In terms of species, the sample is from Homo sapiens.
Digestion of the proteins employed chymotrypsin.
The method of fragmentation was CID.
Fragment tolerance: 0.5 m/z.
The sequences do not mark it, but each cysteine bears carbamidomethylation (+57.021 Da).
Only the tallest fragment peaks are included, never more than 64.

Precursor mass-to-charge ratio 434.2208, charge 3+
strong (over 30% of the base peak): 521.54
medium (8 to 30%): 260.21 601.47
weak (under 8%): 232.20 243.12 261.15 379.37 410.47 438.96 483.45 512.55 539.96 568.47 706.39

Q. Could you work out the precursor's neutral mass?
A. 1299.641 Da, the result of (m/z minus 1.00728) times 3.

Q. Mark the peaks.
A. 521.54 (y9++), 601.47 (y10++ +C), 260.21 (b2 +VC), 483.45 (b8++), 539.96 (b9++ +L), 568.47 (b10++ +G), 232.20 (a2)

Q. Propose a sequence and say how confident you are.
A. VCPVTRDHLGF
Match confidence: 0.99